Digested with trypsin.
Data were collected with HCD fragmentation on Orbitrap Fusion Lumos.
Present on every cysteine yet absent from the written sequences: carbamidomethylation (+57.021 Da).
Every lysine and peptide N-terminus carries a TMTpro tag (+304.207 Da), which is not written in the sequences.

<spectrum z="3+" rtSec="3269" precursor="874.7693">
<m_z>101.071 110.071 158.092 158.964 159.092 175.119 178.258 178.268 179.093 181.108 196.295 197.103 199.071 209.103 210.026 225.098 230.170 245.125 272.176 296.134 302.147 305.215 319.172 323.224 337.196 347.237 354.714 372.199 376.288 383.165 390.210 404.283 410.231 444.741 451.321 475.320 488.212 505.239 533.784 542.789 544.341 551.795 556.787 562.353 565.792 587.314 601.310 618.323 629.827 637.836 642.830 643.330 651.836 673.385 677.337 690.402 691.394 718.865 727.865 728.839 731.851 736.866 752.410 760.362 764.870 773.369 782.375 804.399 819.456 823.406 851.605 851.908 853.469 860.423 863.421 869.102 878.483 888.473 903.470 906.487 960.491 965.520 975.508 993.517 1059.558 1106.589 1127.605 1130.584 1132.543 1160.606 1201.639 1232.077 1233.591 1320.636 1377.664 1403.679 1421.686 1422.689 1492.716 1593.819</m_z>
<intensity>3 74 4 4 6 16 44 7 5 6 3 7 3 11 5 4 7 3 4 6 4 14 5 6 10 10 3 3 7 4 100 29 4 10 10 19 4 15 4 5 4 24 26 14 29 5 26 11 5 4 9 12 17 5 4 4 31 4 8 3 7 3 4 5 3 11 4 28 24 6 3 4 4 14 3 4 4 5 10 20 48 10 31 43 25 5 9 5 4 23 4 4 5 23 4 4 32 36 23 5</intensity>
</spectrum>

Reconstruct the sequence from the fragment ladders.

Precursor m/z = 874.7693, charge = 3+, neutral mass = 2621.286 Da.

Series: y; read from: C-terminus; start: water plus a proton (19.018):
y1 175.119: +156.101 = R
y3 319.172: +144.053 = possibly G + S
y4 390.210: +71.038 = A
y5 505.239: +115.029 = D
y6 618.323: +113.084 = L/I
y7 804.399: +186.076 = W
y8 903.470: +99.071 = V
y9 960.491: +57.021 = G
y10 1059.558: +99.067 = V
y11 1160.606: +101.048 = T
y12 1320.636: +160.030 = C(+57.02)
y13 1421.686: +101.050 = T
y14 1492.716: +71.030 = A
The gap from the last y ion to the whole peptide (MH+) is 1129.58, which corresponds to a gap, left open

The b series goes from the N-terminus, and its starting value is a proton (1.007):
b1 404.283: +403.276 = V with the terminal +304.21
b2 475.320: +71.037 = A
b3 562.353: +87.033 = S
b4 691.394: +129.041 = E
b5 819.456: +128.062 = Q
b6 906.487: +87.031 = S
b7 993.517: +87.030 = S
b8 1130.584: +137.067 = H

These steps get as far as VASEQSSHATCTVGVWLDA[144.053]R, leaving the gaps open. Mass does not tell L from I, so L stands for either.

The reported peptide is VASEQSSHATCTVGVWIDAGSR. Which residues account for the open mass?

GS weighs 144.053, for the gap of 144.053.
Its calculated mass is 2621.283 Da, and the precursor gives 2621.286.

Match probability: 99%
Fragment ions: y4 390.210, imm H 110.071, y9 960.491, b7 993.517, y13 isotope 1422.689, y13 1421.686, b7-H2O 975.508, b4 691.394, b8^2 565.792, b1 404.283, y7 804.399, b9^2 601.310, b8-H2O^2 556.787, y10 1059.558, b5 819.456, y11 1160.606, y12 1320.636, y14 1492.716, b6 906.487, b2 475.320, b10^2 651.836, y1 175.119, y5 505.239, b14^2 860.423, tag ion 305.215, b3 562.353, b10-H2O^2 isotope 643.330, b12-H2O^2 773.369, internal HA 209.103, y6 618.323, a7 965.520, y8 903.470, b10-H2O^2 642.830, internal SH-CO 197.103, b11^2 731.851, a1 376.288, imm W 159.092, internal HA-CO 181.108, internal SHA 296.134, b6-H2O 888.473, b8 1130.584, b4-H2O 673.385, y3 319.172, b12^2 782.375, internal SH 225.098, y3-NH3 302.147, y13-H2O 1403.679, y5-NH3 488.212, b3-H2O 544.341, b14-NH3^2 851.908, internal SSHA 383.165, y1-NH3 158.092, y2-NH3 245.125, imm Q 101.071, y4-H2O 372.199